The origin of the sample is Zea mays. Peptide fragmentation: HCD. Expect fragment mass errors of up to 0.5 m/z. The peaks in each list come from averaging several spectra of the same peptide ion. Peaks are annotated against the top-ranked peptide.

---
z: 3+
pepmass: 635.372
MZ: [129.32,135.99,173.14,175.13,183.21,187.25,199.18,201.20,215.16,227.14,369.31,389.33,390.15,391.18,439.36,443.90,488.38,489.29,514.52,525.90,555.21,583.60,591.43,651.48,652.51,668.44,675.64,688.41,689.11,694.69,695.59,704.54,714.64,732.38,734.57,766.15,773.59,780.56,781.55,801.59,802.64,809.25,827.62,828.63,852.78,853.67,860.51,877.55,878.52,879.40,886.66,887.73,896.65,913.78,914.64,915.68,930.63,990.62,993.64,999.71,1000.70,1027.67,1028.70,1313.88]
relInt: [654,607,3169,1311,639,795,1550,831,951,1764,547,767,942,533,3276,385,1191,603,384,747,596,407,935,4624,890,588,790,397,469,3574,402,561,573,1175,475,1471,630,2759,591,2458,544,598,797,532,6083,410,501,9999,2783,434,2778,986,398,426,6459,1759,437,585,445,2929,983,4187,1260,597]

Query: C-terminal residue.
Arginine (R)

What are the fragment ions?
y1 = 175.13; y3 = 389.33; y4 = 488.38; y5 = 651.48; y6 = 780.56; y7 = 877.55; y7 2+ = 439.36; y8 = 990.62; y11 = 1313.88; y14 2+ = 852.78; b2 = 201.20; b5 = 591.43; b6 = 688.41; b7 = 801.59; b8 = 914.64; b9 = 1027.67; b9 2+ = 514.52; y7-NH3 = 860.51; b2-H2O = 183.21; b8-H2O = 896.65; a2 = 173.14; a7 = 773.59; a8 = 886.66; a9 = 999.71; y5 isotope = 652.51; y6 isotope = 781.55; b7 isotope = 802.64; y7 isotope = 878.52; b8 isotope = 915.68; b9 isotope = 1028.70

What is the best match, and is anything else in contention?
SLSFRPLILPEYVTLR
P(correct): 0.99

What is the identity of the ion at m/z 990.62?
The peak at m/z 990.62 is y8: the last 8 residues (LPEYVTLR), charge 1+.

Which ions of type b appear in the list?
b2, b5, b6, b7, b8 and b9.

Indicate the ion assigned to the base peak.
The ion at m/z 877.55 is y7, corresponding to the last 7 residues (PEYVTLR), charge 1+.